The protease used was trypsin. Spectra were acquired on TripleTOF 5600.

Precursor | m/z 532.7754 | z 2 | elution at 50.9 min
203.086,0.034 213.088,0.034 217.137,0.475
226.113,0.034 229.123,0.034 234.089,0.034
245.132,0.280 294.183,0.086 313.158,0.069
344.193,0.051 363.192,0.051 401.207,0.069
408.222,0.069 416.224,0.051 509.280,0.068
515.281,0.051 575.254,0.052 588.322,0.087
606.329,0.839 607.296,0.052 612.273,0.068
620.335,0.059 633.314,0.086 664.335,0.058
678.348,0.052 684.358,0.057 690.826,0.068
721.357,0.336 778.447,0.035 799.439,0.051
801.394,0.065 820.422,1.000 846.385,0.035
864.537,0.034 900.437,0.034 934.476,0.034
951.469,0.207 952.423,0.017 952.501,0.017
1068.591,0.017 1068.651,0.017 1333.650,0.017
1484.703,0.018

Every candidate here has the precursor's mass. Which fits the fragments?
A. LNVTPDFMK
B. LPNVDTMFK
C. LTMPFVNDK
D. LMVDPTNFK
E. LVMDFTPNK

The answer is LMVDPTNFK, option D.

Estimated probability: 0.99
Fragment ions: 820.422 = y7, 606.329 = y5, 217.137 = a2, 721.357 = y6, 245.132 = b2, 951.469 = y8, 588.322 = y5-H2O, 294.183 = y2, 408.222 = y3, 509.280 = y4, 213.088 = internal DP, 900.437 = b8-H2O